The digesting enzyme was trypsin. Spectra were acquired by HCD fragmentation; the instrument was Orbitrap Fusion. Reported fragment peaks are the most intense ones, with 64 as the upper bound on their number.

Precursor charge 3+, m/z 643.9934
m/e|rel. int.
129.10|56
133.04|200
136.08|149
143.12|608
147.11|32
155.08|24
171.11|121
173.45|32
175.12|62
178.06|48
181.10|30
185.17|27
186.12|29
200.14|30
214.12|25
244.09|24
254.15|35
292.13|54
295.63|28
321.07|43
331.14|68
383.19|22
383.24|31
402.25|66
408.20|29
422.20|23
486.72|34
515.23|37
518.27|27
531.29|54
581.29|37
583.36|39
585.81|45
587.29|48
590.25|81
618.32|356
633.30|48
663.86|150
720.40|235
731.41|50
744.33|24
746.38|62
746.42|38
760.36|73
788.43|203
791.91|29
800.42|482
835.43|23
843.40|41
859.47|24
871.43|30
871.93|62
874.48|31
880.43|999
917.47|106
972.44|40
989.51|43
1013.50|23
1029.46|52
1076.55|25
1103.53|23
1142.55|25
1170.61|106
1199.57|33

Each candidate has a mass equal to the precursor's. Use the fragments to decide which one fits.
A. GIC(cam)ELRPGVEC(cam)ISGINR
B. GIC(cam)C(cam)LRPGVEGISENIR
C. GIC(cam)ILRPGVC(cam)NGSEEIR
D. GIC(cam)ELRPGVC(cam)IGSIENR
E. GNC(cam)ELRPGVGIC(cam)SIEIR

B; GIC(cam)C(cam)LRPGVEGISENIR. The number of matched b and y ions is 6 for A, 19 for B, 5 for C, 9 for D and 1 for E.

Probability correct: 99%
Fragment matches:
- 133.04: immonium C(cam)
- 143.12: a2
- 155.08: internal PG
- 171.11: b2
- 175.12: y1
- 244.09: internal EN
- 254.15: internal PGV
- 321.07: internal C(cam)C(cam)
- 331.14: b3
- 383.19: internal PGVE
- 402.25: y3
- 531.29: y4
- 585.81: y11++
- 587.29: y15+++
- 590.25: internal C(cam)C(cam)LR
- 618.32: y5
- 663.86: y12++
- 720.40: y13++
- 731.41: y6
- 760.36: b6
- 788.43: y7
- 791.91: y14-NH3++
- 800.42: y14++
- 871.43: y15-H2O++
- 871.93: y15-NH3++
- 880.43: y15++
- 917.47: y8
- 1013.50: b9
- 1142.55: b10
- 1170.61: y11
- 1199.57: b11